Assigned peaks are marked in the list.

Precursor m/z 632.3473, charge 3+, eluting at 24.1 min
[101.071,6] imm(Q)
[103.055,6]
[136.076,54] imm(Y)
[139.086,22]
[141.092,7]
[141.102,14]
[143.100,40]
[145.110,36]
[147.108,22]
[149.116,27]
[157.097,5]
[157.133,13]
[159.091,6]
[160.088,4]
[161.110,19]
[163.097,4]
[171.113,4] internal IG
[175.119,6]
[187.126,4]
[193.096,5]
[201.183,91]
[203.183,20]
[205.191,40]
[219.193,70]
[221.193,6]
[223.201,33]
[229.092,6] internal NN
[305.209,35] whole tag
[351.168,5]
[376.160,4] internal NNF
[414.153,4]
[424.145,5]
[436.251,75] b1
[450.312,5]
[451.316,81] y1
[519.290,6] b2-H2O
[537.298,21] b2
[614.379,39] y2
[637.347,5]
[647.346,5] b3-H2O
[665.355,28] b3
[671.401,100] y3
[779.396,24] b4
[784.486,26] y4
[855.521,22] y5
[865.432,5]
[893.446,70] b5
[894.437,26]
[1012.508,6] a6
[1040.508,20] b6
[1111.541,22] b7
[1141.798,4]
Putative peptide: [iTRAQ8plex]-MTQNNFAIGYK[iTRAQ8plex] (confidence 0.99)
PTMs: an iTRAQ 8-plex tag on the N-terminus and an iTRAQ 8-plex tag on K11
Error: -1.7 ppm
Matched intensity: 54%
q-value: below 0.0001
From protein: Non-selective voltage-gated ion channel VDAC2 (A0A3Q1EJC2)
Residues: 164-174

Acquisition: Organism(s): Acanthochromis polyacanthus. Experimental condition: material: whole brain; time: juvenile, 5 weeks old; extract: protein, tryptic peptides, SCX fractionated; mixed channels: control and elevated CO2 (short-term, long-term, inter-generational) for sensitive and tolerant parental phenotypes. Enzymatic digestion was performed using trypsin. Data acquired on Q Exactive HF.